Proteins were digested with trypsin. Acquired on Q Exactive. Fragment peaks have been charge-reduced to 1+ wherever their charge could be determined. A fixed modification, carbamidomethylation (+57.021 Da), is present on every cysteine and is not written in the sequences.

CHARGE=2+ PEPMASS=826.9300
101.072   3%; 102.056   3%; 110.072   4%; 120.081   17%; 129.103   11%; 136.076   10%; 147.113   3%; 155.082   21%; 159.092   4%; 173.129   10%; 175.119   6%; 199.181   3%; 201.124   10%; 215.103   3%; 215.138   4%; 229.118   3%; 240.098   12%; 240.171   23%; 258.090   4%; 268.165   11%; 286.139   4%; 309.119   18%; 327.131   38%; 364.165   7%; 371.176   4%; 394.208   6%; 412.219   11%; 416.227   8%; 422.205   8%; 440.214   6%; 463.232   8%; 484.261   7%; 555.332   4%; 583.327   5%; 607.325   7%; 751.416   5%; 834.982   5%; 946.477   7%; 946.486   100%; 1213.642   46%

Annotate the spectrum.
147.11  y1 +K
364.17  y3 +GC
463.23  y4 +V
946.49  y8
1213.64  y11 +PGI
607.33  y11^2
240.10  b2 +[Gln->pyro-Glu]-QQ
327.13  b3 +S
440.21  b4 +L
129.10  y1-H2O
309.12  b3-H2O
422.21  b4-H2O
412.22  a4
155.08  int. PG
173.13  int. SL-CO
201.12  int. SL
258.09  int. PC
268.17  int. LPG
371.18  int. IPC
484.26  int. IPCL
583.33  int. PCLLV
101.07  immonium Q

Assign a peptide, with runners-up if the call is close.
#1 [Gln->pyro-Glu]-QQSLPGIPCLLVGCK	99%

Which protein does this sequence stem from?
Small GTP-binding protein Rab1 (Tb08.4A8.220, D6XLJ6), residues 114 to 128.

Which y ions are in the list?
y1, y3, y4, y8 and y11.

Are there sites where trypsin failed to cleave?
No site was missed.

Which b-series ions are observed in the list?
b2, b3 and b4.